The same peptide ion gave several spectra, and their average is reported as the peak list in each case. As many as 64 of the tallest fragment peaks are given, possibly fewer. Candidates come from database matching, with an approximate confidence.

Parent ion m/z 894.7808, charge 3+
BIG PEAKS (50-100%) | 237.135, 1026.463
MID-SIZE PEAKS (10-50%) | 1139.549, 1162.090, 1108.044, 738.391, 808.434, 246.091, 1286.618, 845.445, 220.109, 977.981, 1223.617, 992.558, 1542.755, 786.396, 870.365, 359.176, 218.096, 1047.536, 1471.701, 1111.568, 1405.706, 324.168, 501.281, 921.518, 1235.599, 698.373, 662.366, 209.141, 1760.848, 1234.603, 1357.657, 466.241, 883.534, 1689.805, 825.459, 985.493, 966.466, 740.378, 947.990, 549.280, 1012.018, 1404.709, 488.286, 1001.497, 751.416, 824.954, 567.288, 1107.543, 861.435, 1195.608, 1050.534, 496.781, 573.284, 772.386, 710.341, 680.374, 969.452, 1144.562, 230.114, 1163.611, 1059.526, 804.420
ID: VHSAATIAGIAF[+0.9840]ANAFLGVC[+57.0215]HSMAHK
Confidence: 99%
Chemical formula: C119H184N34O33S2
Explained intensity: 45%
Source protein: Bifunctional aldehyde-alcohol dehydrogenase AdhE (adhE, P0A9Q7)
Position in protein: 703-728
Annotation:
209.141,a_2
230.114,int(SAA)
237.135,b_2
324.168,b_3
466.241,b_5
496.781,b_11 2+
549.280,b_6-H2O
567.288,b_6
573.284,y_5
662.366,b_7-H2O
680.374,b_7
710.341,y_6
751.416,b_8
808.434,b_9
870.365,y_7
921.518,b_10
966.466,y_18 2+
969.452,y_8
992.558,b_11
1026.463,y_9
1139.549,y_10
1144.562,y_22 2+
1223.617,y_24 2+
1286.618,y_11
1357.657,y_12
1471.701,y_13

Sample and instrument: The biological source of the sample is Escherichia coli. The fragments were produced by HCD.